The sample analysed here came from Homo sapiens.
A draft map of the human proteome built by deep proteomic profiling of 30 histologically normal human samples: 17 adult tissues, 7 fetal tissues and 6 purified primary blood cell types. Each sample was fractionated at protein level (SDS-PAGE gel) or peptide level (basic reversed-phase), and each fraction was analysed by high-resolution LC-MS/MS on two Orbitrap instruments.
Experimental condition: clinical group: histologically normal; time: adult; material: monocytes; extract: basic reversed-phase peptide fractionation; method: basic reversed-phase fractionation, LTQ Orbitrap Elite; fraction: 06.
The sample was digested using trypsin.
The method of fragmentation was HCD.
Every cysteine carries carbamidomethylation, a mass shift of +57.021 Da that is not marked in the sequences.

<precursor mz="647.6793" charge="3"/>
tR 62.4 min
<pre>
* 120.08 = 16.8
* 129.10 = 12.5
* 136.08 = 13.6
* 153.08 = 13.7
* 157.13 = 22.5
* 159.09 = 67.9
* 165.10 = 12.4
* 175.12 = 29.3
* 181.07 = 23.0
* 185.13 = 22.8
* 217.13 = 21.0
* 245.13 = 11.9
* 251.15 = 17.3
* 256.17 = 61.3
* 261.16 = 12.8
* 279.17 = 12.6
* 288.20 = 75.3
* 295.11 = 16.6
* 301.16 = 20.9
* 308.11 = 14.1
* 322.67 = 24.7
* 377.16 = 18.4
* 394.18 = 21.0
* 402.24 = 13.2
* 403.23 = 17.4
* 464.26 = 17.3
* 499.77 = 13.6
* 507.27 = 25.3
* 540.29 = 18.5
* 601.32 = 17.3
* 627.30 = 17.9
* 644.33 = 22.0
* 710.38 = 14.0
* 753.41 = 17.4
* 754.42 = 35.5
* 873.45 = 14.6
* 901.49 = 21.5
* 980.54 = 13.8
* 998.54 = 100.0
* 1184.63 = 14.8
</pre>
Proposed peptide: [Carbamyl]-HNVLHLWPFTIHDLR [confident]
Modified residues: carbamylation on the N-terminus
Elemental formula: C91H133N27O21
Calculated monoisotopic mass: 1940.0169 Da
From protein: [F-actin]-monooxygenase MICAL1 (MICAL1, Q8TDZ2)
Location: 122-136
Neutral mass: 1940.016 Da
Order not fixed by the main ion series: T10-I11
Annotation:
<pre>
* 120.08 = 16.8 "Imm-F"
* 129.10 = 12.5 "unassigned"
* 136.08 = 13.6 "unassigned"
* 153.08 = 13.7 "a1"
* 157.13 = 22.5 "unassigned"
* 159.09 = 67.9 "Imm-W"
* 165.10 = 12.4 "unassigned"
* 175.12 = 29.3 "y1"
* 181.07 = 23.0 "b1"
* 185.13 = 22.8 "unassigned"
* 217.13 = 21.0 "internal PF-CO"
* 245.13 = 11.9 "internal PF"
* 251.15 = 17.3 "internal LH"
* 256.17 = 61.3 "unassigned"
* 261.16 = 12.8 "unassigned"
* 279.17 = 12.6 "unassigned"
* 288.20 = 75.3 "y2"
* 295.11 = 16.6 "b2"
* 301.16 = 20.9 "unassigned"
* 308.11 = 14.1 "unassigned"
* 322.67 = 24.7 "b5++"
* 377.16 = 18.4 "b3-NH3"
* 394.18 = 21.0 "b3"
* 402.24 = 13.2 "unassigned"
* 403.23 = 17.4 "y3"
* 464.26 = 17.3 "internal NVLH"
* 499.77 = 13.6 "y8++"
* 507.27 = 25.3 "b4"
* 540.29 = 18.5 "y4"
* 601.32 = 17.3 "unassigned"
* 627.30 = 17.9 "b5-NH3"
* 644.33 = 22.0 "b5"
* 710.38 = 14.0 "unassigned"
* 753.41 = 17.4 "unassigned"
* 754.42 = 35.5 "y6"
* 873.45 = 14.6 "unassigned"
* 901.49 = 21.5 "y7"
* 980.54 = 13.8 "unassigned"
* 998.54 = 100.0 "y8"
* 1184.63 = 14.8 "y9"
</pre>